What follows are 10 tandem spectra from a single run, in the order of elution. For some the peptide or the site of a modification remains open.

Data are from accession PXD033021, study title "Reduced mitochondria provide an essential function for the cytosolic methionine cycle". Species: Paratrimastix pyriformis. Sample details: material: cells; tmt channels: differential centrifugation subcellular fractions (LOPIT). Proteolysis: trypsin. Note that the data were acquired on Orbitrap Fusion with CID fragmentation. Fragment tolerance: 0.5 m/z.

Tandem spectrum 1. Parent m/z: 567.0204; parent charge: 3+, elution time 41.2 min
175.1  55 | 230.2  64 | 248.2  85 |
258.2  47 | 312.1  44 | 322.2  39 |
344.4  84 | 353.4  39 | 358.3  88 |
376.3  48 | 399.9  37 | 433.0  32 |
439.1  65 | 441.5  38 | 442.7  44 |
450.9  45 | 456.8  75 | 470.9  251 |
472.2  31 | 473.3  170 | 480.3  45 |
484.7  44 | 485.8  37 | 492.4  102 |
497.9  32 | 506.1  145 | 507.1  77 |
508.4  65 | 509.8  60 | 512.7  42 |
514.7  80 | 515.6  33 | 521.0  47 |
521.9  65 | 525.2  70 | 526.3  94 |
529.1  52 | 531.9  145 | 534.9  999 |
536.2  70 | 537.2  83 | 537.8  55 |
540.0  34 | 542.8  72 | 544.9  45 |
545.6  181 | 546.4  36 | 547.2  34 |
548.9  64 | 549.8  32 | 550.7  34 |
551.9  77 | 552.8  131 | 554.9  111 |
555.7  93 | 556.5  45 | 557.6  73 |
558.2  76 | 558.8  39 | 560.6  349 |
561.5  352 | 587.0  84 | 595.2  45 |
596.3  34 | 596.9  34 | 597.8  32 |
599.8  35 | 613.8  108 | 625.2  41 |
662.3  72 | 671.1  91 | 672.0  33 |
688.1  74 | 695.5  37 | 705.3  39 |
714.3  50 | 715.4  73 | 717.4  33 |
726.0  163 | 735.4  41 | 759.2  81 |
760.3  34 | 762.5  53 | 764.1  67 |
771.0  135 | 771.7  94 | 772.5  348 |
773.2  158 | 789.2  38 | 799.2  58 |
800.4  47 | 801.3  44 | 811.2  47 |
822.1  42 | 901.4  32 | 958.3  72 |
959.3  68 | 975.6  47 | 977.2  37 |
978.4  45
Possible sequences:
1. [TMT6plex]-K[TMT6plex]QPQAQSPK[TMT6plex], probability 80%
2. [TMT6plex]-QQPK[TMT6plex]AQSPK[TMT6plex], probability 20%
More than one peptide fits the precursor and some of the fragments.
Fragment ions for the leading candidate:
376.3 → y1 +K[TMT6plex]
473.3 → y2 +P
560.6 → y3 +S
759.2 → y5 +AQ
715.4 → b2 +[TMT6plex]-K[TMT6plex]Q
470.9 → b4^2 +PQ
506.1 → b5^2 +A
613.8 → b7^2 +QS
358.3 → y1-H2O or b2^2
760.3 → y5 M+1

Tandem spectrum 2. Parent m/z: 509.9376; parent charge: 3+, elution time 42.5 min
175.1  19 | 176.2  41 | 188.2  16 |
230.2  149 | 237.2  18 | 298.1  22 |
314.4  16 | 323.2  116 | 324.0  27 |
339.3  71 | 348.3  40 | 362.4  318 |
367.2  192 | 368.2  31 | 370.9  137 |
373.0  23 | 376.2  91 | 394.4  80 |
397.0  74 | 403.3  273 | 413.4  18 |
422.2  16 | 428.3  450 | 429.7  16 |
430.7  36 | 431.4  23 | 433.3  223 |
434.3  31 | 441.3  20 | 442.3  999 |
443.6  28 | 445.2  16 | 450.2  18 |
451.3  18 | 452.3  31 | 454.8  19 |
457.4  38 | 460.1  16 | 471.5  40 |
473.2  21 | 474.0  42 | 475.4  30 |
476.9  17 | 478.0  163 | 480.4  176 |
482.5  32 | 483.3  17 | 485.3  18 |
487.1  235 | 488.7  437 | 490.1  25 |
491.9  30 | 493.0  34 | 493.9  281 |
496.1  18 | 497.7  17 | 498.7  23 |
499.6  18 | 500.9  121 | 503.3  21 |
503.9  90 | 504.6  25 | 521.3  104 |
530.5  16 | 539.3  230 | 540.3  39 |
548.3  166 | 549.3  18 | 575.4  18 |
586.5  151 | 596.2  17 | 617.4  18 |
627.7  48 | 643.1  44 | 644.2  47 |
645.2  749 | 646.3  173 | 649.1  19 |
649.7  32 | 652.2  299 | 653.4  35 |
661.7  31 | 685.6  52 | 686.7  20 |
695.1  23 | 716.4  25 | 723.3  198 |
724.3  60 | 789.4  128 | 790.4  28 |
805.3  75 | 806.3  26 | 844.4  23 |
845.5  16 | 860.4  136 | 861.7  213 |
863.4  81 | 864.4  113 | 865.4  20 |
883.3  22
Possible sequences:
1. [TMT6plex]-AGEVHC[Carbamidomethyl]PDGK[TMT6plex], probability 99%
Molecular formula: C59[13C]8H108N16[15N]2O20S | Mass error: -0.5 ppm
Fragment ions:
376.2 → y1 +K[TMT6plex]
433.3 → y2 +G
548.3 → y3 +D
645.2 → y4 +P
323.2 → y4^2
805.3 → y5 +C[Carbamidomethyl]
403.3 → y5^2
521.3 → y7^2 +VH
487.1 → b3 +[TMT6plex]-AGE
723.3 → b5 +VH
362.4 → b5^2
883.3 → b6 +C[Carbamidomethyl]
442.3 → b6^2
539.3 → b8-H2O^2
503.9 → parent-H2O^3
434.3 → y2 M+1
549.3 → y3 M+1
646.3 → y4 M+1
724.3 → b5 M+1
806.3 → y5 M+1

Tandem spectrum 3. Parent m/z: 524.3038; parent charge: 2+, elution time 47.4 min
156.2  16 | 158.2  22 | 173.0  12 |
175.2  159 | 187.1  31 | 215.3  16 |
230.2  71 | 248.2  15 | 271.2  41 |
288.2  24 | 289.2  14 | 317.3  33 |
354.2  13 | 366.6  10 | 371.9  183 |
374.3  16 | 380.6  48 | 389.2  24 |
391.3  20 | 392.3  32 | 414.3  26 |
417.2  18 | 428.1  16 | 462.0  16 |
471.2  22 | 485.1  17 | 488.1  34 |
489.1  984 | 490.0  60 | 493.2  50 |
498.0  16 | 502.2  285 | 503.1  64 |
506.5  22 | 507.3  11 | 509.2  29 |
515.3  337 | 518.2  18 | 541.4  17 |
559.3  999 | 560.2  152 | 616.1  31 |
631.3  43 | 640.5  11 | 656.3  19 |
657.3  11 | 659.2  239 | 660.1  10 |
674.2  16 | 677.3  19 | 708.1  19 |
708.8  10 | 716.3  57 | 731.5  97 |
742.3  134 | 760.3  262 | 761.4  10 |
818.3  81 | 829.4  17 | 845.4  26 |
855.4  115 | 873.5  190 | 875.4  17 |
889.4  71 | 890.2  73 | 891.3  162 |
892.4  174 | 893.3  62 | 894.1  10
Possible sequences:
1. [TMT6plex]-SGDAVTIR, probability 99%
Molecular formula: C41[13C]4H79N12[15N]O15 | Mass error: +0.7 ppm
Fragment ions:
175.2 → y1 +R
288.2 → y2 +I
389.2 → y3 +T
488.1 → y4 +V
559.3 → y5 +A
731.5 → y7 +GD
489.1 → b3 +[TMT6plex]-SGD
659.2 → b5 +AV
760.3 → b6 +T
873.5 → b7 +I
742.3 → b6-H2O
855.4 → b7-H2O
631.3 → a5
845.4 → a7
515.3 → parent-H2O^2
490.0 → b3 M+1
660.1 → b5 M+1
761.4 → b6 M+1

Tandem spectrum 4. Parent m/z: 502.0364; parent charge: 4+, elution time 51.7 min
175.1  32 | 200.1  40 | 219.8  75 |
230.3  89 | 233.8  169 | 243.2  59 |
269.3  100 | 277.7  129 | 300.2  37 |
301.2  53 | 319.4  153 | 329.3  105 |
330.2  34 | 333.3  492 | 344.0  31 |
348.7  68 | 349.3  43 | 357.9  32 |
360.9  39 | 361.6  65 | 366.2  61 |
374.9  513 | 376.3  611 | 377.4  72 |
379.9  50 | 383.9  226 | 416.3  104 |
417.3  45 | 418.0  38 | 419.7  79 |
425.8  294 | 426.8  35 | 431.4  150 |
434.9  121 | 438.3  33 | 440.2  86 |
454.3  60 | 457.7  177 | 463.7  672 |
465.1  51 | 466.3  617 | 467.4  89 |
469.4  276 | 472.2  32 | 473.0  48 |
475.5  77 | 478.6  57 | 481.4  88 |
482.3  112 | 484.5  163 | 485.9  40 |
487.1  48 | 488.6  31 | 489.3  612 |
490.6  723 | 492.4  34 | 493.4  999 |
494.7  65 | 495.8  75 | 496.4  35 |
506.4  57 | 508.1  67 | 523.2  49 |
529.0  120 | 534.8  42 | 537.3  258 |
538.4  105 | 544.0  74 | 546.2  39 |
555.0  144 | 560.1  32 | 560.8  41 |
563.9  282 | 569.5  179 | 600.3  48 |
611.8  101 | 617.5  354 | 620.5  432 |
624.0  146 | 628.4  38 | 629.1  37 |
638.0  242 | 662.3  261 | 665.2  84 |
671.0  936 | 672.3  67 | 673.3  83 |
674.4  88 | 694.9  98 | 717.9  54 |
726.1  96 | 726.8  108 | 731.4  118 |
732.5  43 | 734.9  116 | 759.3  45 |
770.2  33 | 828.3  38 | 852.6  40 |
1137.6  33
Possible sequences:
1. [TMT6plex]-VHAQTLEEHNQLK[TMT6plex], probability 99%
Molecular formula: C82[13C]8H147N23[15N]2O26 | Mass error: +0.3 ppm
Fragment ions:
376.3 → y1 +K[TMT6plex]
489.3 → y2 +L
617.5 → y3 +Q
731.4 → y4 +N
434.9 → y5^2 +H
563.9 → y7^2 +EE
620.5 → y8^2 +L
671.0 → y9^2 +T
734.9 → y10^2 +Q
490.6 → y10^3
329.3 → b1 +[TMT6plex]-V
466.3 → b2 +H
233.8 → b2^2
537.3 → b3 +A
269.3 → b3^2
383.9 → b5^2 +QT
440.2 → b6^2 +L
1137.6 → b8 +EE
569.5 → b8^2
638.0 → b9^2 +H
694.9 → b10^2 +N
463.7 → b10^3
555.0 → y7-H2O^2
726.1 → y10-H2O^2
431.4 → b6-H2O^2
301.2 → a1
438.3 → a2
333.3 → b4^2 or y6^3
377.4 → y1 M+1
467.4 → b2 M+1
538.4 → b3 M+1
732.5 → y4 M+1

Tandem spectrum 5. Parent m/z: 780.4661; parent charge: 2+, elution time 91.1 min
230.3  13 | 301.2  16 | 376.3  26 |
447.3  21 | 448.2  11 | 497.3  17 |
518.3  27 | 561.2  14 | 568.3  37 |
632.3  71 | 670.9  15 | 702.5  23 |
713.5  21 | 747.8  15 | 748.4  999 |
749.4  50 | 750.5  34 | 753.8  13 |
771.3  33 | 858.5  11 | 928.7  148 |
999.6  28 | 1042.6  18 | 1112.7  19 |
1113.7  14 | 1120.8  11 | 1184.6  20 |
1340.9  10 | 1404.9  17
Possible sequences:
1. [TMT6plex]-AM[Oxidation]LAPEALAAK[TMT6plex], probability 99%
Molecular formula: C64[13C]8H124N14[15N]2O19S | Mass error: +1.2 ppm
Fragment ions:
376.3 → y1 +K[TMT6plex]
447.3 → y2 +A
518.3 → y3 +A
702.5 → y5 +AL
928.7 → y7 +PE
999.6 → y8 +A
301.2 → b1 +[TMT6plex]-A
632.3 → b4 +M[Oxidation]LA
858.5 → b6 +PE
1042.6 → b8 +AL
1184.6 → b10 +AA

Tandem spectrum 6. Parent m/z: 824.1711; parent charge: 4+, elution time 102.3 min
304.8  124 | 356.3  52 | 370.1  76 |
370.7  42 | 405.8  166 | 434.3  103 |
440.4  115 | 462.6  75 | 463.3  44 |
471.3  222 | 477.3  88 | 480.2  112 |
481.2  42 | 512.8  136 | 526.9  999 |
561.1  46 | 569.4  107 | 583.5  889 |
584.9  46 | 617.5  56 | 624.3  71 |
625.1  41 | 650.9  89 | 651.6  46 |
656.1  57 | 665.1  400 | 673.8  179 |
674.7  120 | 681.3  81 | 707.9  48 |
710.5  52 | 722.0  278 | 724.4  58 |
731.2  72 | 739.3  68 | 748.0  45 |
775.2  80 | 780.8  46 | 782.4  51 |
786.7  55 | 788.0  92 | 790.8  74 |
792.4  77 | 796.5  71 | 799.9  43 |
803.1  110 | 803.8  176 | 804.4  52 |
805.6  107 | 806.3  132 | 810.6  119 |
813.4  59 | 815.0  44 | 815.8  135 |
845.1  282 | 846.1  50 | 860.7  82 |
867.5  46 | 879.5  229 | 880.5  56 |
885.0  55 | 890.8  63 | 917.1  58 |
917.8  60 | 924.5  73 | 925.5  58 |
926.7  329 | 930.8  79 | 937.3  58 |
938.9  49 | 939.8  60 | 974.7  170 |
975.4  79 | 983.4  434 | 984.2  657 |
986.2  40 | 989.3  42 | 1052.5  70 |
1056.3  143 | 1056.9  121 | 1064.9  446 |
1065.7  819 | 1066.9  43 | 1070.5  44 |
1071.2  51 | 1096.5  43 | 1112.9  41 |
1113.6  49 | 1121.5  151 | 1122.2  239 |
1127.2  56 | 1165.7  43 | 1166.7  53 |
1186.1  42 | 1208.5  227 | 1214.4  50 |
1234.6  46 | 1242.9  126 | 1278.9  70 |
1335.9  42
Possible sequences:
1. [TMT6plex]-IHQMAGGQLYNYNLDLHGC[Carbamidomethyl]PTGFTK[TMT6plex], probability 99%
Molecular formula: C141[13C]8H227N37[15N]2O41S2 | Mass error: +0.8 ppm
Fragment ions:
477.3 → y2 +TK[TMT6plex]
624.3 → y3 +F
681.3 → y4 +G
879.5 → y6 +PT
440.4 → y6^2
1096.5 → y8 +GC[Carbamidomethyl]
673.8 → y10^2 +LH
788.0 → y12^2 +LD
845.1 → y13^2 +N
926.7 → y14^2 +Y
983.4 → y15^2 +N
1064.9 → y16^2 +Y
1121.5 → y17^2 +L
1242.9 → y20^2 +GGQ
480.2 → b2 +[TMT6plex]-IH
304.8 → b3^2 +Q
739.3 → b4 +M
810.6 → b5 +A
405.8 → b5^2
867.5 → b6 +G
434.3 → b6^2
924.5 → b7 +G
1052.5 → b8 +Q
526.9 → b8^2
1165.7 → b9 +L
583.5 → b9^2
665.1 → b10^2 +Y
722.0 → b11^2 +N
860.7 → b13^2 +YN
917.1 → b14^2 +L
1208.5 → b19^2
792.4 → b5-H2O
803.8 → b12^2 or y19-H2O^3
974.7 → b15^2 or y15-H2O^2
481.2 → b2 M+1
880.5 → y6 M+1

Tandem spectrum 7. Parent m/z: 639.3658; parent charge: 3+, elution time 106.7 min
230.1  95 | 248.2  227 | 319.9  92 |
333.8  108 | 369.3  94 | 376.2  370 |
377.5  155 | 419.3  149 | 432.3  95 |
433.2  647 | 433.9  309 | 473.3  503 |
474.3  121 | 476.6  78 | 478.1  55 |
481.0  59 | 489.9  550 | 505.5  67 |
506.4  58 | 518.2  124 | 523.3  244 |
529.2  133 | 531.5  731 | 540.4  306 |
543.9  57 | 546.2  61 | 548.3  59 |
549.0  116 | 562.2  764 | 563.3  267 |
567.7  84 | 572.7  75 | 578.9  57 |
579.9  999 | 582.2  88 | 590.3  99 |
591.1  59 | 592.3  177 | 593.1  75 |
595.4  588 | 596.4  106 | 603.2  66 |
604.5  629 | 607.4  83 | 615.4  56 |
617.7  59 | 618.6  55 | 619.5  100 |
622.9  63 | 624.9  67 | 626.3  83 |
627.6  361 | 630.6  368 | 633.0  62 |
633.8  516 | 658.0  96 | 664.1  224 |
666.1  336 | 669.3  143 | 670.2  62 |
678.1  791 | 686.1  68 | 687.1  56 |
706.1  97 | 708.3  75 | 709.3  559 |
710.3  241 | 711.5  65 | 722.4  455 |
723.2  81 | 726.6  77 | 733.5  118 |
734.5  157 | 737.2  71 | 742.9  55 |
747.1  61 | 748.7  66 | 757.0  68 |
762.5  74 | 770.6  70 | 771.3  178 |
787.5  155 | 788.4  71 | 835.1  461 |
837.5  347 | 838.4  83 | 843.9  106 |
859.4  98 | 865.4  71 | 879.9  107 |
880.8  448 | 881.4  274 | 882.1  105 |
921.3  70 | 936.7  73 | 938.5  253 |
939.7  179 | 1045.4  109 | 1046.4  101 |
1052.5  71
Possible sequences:
1. [TMT6plex]-DIAHAQLTQFWK[TMT6plex], probability 99%
Molecular formula: C84[13C]8H140N20[15N]2O22 | Mass error: +1.8 ppm
Fragment ions:
376.2 → y1 +K[TMT6plex]
562.2 → y2 +W
709.3 → y3 +F
837.5 → y4 +Q
419.3 → y4^2
938.5 → y5 +T
590.3 → y7^2 +QL
626.3 → y8^2 +A
529.2 → b3 +[TMT6plex]-DIA
333.8 → b4^2 +H
369.3 → b5^2 +A
865.4 → b6 +Q
433.2 → b6^2
489.9 → b7^2 +L
540.4 → b8^2 +T
604.5 → b9^2 +Q
678.1 → b10^2 +F
595.4 → b9-H2O^2
563.3 → y2 M+1
710.3 → y3 M+1
838.4 → y4 M+1
939.7 → y5 M+1

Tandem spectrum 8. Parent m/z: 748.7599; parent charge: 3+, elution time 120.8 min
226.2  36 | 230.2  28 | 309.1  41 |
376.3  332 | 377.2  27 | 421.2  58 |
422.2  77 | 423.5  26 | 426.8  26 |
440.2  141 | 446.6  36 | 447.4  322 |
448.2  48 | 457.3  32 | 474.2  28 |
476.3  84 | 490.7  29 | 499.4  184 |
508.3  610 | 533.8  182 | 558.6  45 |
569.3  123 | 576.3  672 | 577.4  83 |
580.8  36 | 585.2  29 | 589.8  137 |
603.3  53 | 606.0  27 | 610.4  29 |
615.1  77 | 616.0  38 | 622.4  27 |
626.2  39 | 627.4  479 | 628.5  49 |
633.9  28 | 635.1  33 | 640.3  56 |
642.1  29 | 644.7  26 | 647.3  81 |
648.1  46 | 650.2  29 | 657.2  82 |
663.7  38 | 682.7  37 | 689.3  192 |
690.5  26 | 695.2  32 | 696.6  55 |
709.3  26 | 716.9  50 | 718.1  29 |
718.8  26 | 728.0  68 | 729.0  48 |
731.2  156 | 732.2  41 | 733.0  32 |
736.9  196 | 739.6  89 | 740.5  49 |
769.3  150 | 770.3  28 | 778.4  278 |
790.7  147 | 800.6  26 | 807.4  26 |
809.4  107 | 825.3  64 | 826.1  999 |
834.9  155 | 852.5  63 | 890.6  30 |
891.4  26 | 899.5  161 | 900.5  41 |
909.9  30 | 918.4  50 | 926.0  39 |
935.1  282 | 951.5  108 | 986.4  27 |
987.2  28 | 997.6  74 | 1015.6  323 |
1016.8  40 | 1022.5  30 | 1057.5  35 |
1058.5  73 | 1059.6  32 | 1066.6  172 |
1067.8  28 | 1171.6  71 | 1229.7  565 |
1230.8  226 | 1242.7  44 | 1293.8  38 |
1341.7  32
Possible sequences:
1. [TMT6plex]-LNGLPQVDYPQTLEAK[TMT6plex], probability 99%
Molecular formula: C96[13C]8H168N22[15N]2O30 | Mass error: +0.5 ppm
Fragment ions:
376.3 → y1 +K[TMT6plex]
447.4 → y2 +A
576.3 → y3 +E
689.3 → y4 +L
790.7 → y5 +T
1015.6 → y7 +PQ
508.3 → y7^2
589.8 → y8^2 +Y
1293.8 → y9 +D
647.3 → y9^2
809.4 → y12^2 +PQV
457.3 → b2 +[TMT6plex]-LN
627.4 → b4 +GL
852.5 → b6 +PQ
476.3 → b7^2 +V
1066.6 → b8 +D
533.8 → b8^2
1229.7 → b9 +Y
778.4 → b12^2 +PQT
834.9 → b13^2 +L
899.5 → b14^2 +E
935.1 → b15^2 +A
997.6 → y7-H2O
440.2 → b2-NH3
769.3 → b12-H2O^2
826.1 → b13-H2O^2
951.5 → b7 or y15^2
377.2 → y1 M+1
448.2 → y2 M+1
577.4 → y3 M+1
628.5 → b4 M+1
690.5 → y4 M+1
1016.8 → y7 M+1
1067.8 → b8 M+1
1230.8 → b9 M+1

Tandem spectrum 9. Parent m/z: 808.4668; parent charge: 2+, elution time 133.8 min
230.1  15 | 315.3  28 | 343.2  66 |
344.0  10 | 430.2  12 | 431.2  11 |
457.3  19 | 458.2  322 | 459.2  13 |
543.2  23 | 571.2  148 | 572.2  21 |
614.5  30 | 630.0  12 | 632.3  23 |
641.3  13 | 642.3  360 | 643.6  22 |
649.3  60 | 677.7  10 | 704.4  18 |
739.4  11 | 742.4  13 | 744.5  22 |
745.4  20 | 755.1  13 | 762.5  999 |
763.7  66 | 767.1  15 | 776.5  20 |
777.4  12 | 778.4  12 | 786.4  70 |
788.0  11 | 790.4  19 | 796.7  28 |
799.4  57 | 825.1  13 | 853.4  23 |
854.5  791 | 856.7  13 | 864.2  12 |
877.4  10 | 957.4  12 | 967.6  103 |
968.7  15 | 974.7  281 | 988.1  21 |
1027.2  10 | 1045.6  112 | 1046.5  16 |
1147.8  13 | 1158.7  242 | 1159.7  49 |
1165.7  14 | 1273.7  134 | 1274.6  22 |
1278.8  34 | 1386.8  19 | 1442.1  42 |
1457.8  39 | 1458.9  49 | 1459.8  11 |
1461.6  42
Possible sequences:
1. [TMT6plex]-IDLAPDLPTLYR, probability 99%
Molecular formula: C72[13C]4H123N16[15N]O21 | Mass error: +0.4 ppm
Fragment ions:
649.3 → y5
762.5 → y6 +L
974.7 → y8 +PD
1045.6 → y9 +A
1158.7 → y10 +L
1273.7 → y11 +D
343.2 → b1 +[TMT6plex]-I
458.2 → b2 +D
571.2 → b3 +L
642.3 → b4 +A
854.5 → b6 +PD
967.6 → b7 +L
1278.8 → b10 +PTL
1442.1 → b11 +Y
632.3 → y5-NH3
744.5 → y6-H2O
315.3 → a1
543.2 → a3
614.5 → a4
799.4 → parent-H2O^2
459.2 → b2 M+1
572.2 → b3 M+1
968.7 → b7 M+1
1046.5 → y9 M+1
1159.7 → y10 M+1
1274.6 → y11 M+1

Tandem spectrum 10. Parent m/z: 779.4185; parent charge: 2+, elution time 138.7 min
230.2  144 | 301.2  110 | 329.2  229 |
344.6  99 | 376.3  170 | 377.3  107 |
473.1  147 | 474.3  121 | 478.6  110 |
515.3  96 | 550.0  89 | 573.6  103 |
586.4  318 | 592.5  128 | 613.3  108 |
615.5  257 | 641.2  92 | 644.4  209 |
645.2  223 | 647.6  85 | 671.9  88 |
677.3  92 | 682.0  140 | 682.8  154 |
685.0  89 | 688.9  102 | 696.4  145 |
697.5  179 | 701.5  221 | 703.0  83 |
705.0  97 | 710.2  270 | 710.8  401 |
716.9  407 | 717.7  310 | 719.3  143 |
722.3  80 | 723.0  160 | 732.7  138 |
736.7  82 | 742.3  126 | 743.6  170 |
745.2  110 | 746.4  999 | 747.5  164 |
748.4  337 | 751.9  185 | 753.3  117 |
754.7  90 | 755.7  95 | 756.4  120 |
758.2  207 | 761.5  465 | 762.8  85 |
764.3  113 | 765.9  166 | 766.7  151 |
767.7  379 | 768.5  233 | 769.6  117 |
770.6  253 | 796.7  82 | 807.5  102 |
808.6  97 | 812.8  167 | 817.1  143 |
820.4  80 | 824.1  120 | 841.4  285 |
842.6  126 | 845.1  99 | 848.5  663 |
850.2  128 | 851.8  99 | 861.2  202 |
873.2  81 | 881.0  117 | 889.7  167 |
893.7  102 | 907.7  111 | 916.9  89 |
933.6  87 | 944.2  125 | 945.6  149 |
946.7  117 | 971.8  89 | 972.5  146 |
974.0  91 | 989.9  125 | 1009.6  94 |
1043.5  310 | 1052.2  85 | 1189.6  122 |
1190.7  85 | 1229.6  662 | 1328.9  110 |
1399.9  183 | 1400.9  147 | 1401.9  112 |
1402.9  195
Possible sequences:
1. [TMT6plex]-VWAMMPPFPPR, probability 99%
Molecular formula: C72[13C]4H113N16[15N]O14S2 | Mass error: +1.6 ppm
Fragment ions:
613.3 → y5
841.4 → y7 +MP
972.5 → y8 +M
1043.5 → y9 +A
1229.6 → y10 +W
615.5 → y10^2
329.2 → b1 +[TMT6plex]-V
515.3 → b2 +W
586.4 → b3 +A
848.5 → b5 +MM
945.6 → b6 +P
1189.6 → b8 +PF
301.2 → a1
770.6 → parent-H2O^2
842.6 → y7 M+1
1190.7 → b8 M+1